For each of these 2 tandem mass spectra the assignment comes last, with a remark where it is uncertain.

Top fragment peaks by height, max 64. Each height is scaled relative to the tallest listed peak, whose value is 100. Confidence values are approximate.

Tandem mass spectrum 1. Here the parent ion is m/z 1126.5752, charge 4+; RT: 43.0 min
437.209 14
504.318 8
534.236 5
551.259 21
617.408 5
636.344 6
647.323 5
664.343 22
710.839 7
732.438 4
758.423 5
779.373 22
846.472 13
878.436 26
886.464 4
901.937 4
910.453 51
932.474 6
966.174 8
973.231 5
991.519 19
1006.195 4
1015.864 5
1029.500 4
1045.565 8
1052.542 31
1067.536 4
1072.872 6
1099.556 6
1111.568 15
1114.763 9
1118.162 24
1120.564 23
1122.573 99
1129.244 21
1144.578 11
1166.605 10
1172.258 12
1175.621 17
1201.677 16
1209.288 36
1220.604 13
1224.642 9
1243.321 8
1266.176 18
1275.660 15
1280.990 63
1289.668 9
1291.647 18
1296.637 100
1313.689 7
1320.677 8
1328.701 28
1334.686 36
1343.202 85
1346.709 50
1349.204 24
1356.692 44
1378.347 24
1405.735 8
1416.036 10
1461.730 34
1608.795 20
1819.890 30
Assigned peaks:
mz,ion
504.32,y4
617.41,y5 +I
732.44,y6 +D
846.47,y7 +N
1175.62,y10 +TLD
1289.67,y11 +N
1346.71,y12 +G
1099.56,y19²⁺
1209.29,y32³⁺
437.21,b4
551.26,b5 +N
664.34,b6 +I
779.37,b7 +D
878.44,b8 +V
991.52,b9 +L
1120.56,b10 +E
1291.65,b12 +GN
710.84,b13²⁺ +E
1343.20,b24²⁺
966.17,b26³⁺ +PN
636.34,y11-H2O²⁺
1328.70,y12-H2O
534.24,b5-NH3
647.32,b6-NH3
1144.58,b21-H2O²⁺
1334.69,b24-NH3²⁺
Leading candidate: LGEHNIDVLEGNEQFINAAKIIT(fo)HPNFNGNTLDNDIMLIK
ID confidence: 0.30

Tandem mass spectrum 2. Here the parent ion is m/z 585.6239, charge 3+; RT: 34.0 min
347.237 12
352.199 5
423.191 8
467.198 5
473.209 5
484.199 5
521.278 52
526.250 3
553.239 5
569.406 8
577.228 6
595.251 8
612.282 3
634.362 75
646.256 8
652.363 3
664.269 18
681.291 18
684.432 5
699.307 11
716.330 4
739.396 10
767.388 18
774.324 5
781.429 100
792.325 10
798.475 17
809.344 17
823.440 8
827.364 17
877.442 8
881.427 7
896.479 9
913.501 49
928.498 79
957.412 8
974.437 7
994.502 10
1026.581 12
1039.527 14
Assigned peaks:
mz,ion
521.28,y4
634.36,y5 +I
781.43,y6 +F
928.50,y7 +F
612.28,b7
699.31,b8 +S
827.36,b9 +Q
974.44,b10 +F
1039.53,y8-NH3
595.25,b7-NH3
681.29,b8-H2O
957.41,b10-NH3
Leading candidate: AGPNTNGSQFFIC(cam)TIK
ID confidence: 0.90
Explained intensity: 58%; Taxon: Arabidopsis thaliana

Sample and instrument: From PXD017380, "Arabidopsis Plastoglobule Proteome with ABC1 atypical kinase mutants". Sample: Arabidopsis thaliana. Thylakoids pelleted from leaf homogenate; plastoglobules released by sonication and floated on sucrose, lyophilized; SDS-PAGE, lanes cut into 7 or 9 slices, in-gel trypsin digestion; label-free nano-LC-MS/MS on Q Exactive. Digestion enzyme: trypsin. Instrument of acquisition: Q Exactive.